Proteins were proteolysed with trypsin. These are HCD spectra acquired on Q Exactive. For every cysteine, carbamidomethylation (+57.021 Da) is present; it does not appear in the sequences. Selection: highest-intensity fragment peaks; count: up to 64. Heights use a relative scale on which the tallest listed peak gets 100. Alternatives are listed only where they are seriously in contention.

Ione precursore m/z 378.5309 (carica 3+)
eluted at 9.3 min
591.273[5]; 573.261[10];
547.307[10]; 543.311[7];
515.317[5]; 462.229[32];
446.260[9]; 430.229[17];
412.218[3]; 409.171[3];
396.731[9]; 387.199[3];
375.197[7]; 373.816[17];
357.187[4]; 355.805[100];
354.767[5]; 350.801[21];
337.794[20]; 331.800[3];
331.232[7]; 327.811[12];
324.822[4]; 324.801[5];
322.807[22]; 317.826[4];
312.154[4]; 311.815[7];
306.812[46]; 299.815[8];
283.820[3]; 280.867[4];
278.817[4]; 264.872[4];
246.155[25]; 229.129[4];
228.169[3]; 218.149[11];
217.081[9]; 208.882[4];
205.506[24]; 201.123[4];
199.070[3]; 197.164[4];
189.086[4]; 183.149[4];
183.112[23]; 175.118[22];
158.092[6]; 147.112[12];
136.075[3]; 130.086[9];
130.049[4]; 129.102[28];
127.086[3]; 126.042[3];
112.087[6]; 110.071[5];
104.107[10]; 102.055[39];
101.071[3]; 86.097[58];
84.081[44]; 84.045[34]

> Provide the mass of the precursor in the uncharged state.
The neutral mass is 1132.571 Da, from (m/z − 1.00728) × 3.

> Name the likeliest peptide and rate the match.
KVSDLESEAR
ID confidence: confident

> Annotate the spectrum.
mz,ion
175.12,y1 +R
246.16,y2 +A
375.20,y3 +E
462.23,y4 +S
591.27,y5 +E
228.17,b2 +KV
430.23,b4 +SD
543.31,b5 +L
158.09,y1-NH3
229.13,y2-NH3
357.19,y3-H2O
573.26,y5-H2O
412.22,b4-H2O
515.32,a5
84.05,imm E-H2O
84.08,imm K-NH3
86.10,imm L/I
102.06,imm E
112.09,imm R-NH3

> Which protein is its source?
Laminin subunit gamma-1 (Lamc1, P02468), residues 1555 to 1564.

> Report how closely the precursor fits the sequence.
From the calculated m/z, 378.5314, an error of -1.4 ppm follows.